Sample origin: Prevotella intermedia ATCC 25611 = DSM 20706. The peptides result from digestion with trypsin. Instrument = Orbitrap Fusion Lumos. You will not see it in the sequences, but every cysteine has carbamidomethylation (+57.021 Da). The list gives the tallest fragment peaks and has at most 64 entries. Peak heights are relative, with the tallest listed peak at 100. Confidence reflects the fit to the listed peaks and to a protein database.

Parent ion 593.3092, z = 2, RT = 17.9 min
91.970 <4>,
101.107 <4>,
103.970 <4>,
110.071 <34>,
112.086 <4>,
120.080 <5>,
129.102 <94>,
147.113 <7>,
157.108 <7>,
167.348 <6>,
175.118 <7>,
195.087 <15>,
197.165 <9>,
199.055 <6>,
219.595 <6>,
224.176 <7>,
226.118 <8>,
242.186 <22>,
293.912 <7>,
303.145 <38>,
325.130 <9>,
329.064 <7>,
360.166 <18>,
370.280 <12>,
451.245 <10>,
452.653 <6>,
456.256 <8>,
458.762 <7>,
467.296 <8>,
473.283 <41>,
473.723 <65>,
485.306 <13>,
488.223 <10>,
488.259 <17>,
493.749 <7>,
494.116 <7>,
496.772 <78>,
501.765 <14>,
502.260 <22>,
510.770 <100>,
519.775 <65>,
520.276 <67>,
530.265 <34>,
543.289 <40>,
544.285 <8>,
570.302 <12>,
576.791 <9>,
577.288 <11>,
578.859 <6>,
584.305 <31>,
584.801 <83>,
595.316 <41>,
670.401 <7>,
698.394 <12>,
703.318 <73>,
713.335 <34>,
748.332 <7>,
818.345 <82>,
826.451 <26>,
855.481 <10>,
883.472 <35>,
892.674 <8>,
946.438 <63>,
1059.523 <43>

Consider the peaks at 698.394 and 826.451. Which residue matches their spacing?
Here the gap is 128.057, a match for glutamine (Q) with its residue mass of 128.059.

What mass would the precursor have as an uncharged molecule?
Take the m/z, subtract 1.00728, multiply what remains by 2, and you get 1184.604 Da.

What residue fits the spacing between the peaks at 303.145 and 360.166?
gap=57.021; residue=glycine (G); residue mass=57.021

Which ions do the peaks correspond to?
303.145 = y2; 360.166 = y3; 488.223 = y4; 713.335 = y6; 473.283 = b4; 698.394 = b6; 826.451 = b7; 883.472 = b8; 510.770 = b9 2+; 456.256 = b4-NH3; 501.765 = b9-H2O 2+; 502.260 = b9-NH3 2+; 670.401 = a6; 855.481 = a8; 584.305 = p-H2O 2+; 584.801 = p-NH3 2+; 101.107 = imm. K; 110.071 = imm. H; 112.086 = imm. R-NH3; 120.080 = imm. F

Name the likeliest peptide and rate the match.
- RTSKPQQGHF: 0.99

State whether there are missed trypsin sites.
Missed cleavage count: 1; located after R1.

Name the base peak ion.
The annotation at m/z 510.770 is b9 2+, which stands for the first 9 residues (RTSKPQQGH), charge 2+.